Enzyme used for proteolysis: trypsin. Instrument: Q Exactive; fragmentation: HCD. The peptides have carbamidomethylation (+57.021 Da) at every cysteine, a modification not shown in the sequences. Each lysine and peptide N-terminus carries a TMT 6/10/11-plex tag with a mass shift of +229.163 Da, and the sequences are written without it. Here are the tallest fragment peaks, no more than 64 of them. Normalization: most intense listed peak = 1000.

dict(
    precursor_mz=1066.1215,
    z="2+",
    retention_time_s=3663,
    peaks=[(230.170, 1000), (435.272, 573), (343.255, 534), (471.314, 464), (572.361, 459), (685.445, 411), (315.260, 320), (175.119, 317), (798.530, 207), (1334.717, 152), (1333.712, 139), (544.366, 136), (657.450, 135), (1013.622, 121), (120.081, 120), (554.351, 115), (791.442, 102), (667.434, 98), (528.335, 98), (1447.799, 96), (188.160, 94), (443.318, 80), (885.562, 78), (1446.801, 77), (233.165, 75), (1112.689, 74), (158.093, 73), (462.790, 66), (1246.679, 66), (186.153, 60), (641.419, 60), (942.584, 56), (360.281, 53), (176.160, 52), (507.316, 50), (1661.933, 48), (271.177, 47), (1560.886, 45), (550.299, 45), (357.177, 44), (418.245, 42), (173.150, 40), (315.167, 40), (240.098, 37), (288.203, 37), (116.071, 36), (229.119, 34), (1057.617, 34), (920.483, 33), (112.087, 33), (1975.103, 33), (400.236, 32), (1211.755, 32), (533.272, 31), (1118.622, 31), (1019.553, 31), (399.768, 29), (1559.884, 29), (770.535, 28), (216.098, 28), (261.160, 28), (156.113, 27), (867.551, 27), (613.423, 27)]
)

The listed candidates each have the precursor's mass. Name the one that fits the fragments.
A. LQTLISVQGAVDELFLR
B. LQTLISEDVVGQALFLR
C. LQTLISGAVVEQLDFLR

LQTLISGAVVEQLDFLR, candidate C. Matches among the b and y ions: 15 for A, 13 for B and 22 for C.

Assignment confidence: 0.99
Labelled peaks: 112.087 (immonium R-NH3), 120.081 (immonium F), 158.093 (y1-NH3), 175.119 (y1), 216.098 (SGA internal), 229.119 (VE internal), 230.170 (intact tag), 233.165 (FL-CO internal), 261.160 (FL internal), 271.177 (y2-NH3), 288.203 (y2), 315.167 (SGAV internal), 315.260 (a1), 343.255 (b1), 357.177 (VEQ internal), 418.245 (y3-NH3), 435.272 (y3), 443.318 (a2), 471.314 (b2), 533.272 (y4-NH3), 544.366 (a3), 550.299 (y4), 554.351 (b3-H2O), 572.361 (b3), 657.450 (a4), 667.434 (b4-H2O), 685.445 (b4), 770.535 (a5), 791.442 (y6), 798.530 (b5), 867.551 (b6-H2O), 885.562 (b6), 920.483 (y7), 942.584 (b7), 1013.622 (b8), 1019.553 (y8), 1057.617 (parent-NH3 2+), 1112.689 (b9), 1118.622 (y9), 1211.755 (b10), 1246.679 (y11), 1333.712 (y12), 1334.717 (y12 13C), 1446.801 (y13), 1447.799 (y13 13C), 1559.884 (y14), 1560.886 (y14 13C)